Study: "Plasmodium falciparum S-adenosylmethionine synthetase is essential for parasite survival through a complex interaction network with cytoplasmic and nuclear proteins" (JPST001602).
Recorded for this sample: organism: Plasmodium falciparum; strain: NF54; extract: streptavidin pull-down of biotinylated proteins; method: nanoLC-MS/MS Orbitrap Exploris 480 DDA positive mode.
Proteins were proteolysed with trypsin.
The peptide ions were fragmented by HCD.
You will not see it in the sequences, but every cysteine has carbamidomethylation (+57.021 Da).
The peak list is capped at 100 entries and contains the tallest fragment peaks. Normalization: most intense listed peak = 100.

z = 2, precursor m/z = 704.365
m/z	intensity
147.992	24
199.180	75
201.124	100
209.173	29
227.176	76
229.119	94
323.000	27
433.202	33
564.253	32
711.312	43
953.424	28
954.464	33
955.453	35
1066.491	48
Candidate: DILLEIFMGDNK
Confidence: 90%
Alternatives: none in contention
PTMs: none
Molecular formula: C63H102N14O20S
Share of listed intensity explained: 71%
Cleavages seen: 5 of 11
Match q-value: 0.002
Observed mass: 1406.715 Da
Ion assignments:
a2	201.124
b2	229.119
internal IL	227.176
internal IL-CO	199.180
y6	711.312
y4	433.202
y5	564.253
y8	953.424